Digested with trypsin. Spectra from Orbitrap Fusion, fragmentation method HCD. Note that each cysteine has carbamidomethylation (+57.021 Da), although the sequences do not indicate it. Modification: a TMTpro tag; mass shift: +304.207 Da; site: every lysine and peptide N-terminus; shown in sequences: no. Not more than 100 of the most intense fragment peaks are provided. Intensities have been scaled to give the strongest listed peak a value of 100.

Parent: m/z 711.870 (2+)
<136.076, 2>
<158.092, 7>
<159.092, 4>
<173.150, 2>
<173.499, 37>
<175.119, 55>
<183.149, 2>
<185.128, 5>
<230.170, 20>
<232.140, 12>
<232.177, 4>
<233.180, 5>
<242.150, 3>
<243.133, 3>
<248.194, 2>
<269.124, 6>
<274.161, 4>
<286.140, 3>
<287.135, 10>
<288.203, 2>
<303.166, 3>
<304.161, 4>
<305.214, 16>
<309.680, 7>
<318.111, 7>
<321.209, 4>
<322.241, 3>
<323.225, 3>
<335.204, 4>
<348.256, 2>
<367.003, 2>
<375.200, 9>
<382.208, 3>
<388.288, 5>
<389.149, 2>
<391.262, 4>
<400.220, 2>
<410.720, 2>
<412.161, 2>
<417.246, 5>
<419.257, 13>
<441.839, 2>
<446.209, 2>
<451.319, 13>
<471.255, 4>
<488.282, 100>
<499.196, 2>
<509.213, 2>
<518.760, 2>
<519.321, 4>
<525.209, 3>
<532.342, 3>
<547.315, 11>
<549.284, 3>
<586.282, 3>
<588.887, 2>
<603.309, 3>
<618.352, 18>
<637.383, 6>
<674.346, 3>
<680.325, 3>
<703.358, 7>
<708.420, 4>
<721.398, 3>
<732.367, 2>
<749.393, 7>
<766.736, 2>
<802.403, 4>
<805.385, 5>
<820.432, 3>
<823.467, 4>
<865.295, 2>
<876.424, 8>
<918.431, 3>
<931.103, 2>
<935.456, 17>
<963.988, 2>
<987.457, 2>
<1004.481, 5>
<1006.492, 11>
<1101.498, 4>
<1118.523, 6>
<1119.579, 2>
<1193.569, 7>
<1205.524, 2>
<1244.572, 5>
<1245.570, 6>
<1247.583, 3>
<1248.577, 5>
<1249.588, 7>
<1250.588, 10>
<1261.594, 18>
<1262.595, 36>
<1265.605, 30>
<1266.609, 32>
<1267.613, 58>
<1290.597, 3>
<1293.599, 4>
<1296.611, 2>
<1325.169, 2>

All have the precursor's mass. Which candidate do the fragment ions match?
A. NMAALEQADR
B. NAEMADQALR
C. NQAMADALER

Candidate C, NQAMADALER. Matched b and y ions by option: 4 for A, 4 for B and 17 for C.

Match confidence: almost certain, 99%
Interpreted peaks: 158.092 y1-NH3, 175.119 y1, 287.135 y2-NH3, 304.161 y2, 305.214 whole tag, 318.111 internal-MAD, 389.149 internal-AMAD, 391.262 a1, 400.220 y3-NH3, 417.246 y3, 419.257 b1, 471.255 y4-NH3, 488.282 y4, 519.321 a2, 547.315 b2, 586.282 y5-NH3, 603.309 y5, 618.352 b3, 674.346 y6, 703.358 precursor-NH3++, 721.398 a4, 732.367 b4-NH3, 749.393 b4, 805.385 y7, 820.432 b5, 876.424 y8, 918.431 b6-NH3, 935.456 b6, 987.457 y9-NH3, 1004.481 y9, 1006.492 b7, 1119.579 b8